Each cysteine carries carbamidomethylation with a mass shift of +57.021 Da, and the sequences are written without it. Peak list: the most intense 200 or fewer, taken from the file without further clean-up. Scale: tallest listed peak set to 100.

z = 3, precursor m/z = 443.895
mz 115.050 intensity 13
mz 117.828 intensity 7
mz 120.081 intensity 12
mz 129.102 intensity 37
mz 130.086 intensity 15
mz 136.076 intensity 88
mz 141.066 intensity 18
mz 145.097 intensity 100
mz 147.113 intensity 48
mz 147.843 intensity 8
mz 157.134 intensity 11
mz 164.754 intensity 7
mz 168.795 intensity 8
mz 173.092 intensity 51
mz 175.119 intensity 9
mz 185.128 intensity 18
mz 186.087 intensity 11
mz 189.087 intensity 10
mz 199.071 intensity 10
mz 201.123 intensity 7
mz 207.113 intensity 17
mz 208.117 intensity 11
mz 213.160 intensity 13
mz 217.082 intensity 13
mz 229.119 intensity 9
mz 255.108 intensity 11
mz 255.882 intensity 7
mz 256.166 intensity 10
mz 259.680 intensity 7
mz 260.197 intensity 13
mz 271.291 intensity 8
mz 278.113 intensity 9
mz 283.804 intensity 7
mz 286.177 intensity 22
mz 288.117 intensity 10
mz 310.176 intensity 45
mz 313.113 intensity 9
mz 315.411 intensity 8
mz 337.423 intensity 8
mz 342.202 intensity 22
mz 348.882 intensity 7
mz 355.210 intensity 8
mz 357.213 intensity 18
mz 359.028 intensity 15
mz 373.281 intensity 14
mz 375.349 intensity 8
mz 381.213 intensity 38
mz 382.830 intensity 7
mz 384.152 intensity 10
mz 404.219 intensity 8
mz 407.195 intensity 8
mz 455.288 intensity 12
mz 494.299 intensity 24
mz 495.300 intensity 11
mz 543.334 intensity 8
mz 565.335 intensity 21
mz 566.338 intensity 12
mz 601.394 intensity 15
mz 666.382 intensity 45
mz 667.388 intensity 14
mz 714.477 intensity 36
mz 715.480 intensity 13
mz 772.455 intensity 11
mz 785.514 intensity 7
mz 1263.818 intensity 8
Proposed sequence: GGASEYVTALAYK
Match confidence: 0.99
Modifications: none | Formula: C60H92N14O20 | Explained intensity: 45% | Backbone bonds with an ion: 8 of 12 | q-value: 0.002 | Neutral mass: 1328.663 Da | Residues the ladder does not order: S4-V7
Peak labels: 147.11 [y1+], 310.18 [y2+], 381.21 [y3+], 494.30 [y4+], 565.34 [y5+], 666.38 [y6+], 115.05 [b2+], 186.09 [b3+], 129.10 [y1-H2O+], 130.09 [y1-NH3+], 255.11 [b4-H2O+], 384.15 [b5-H2O+], 256.17 [int(ALA)], 286.18 [int(TAL)], 288.12 [int(ASE)], 357.21 [int(TALA)], 136.08 [imm(Y)], 495.30 [y4+ M+1], 566.34 [y5+ M+1], 667.39 [y6+ M+1]

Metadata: The peptides come from proteins digested with trypsin. The instrument used was Q Exactive.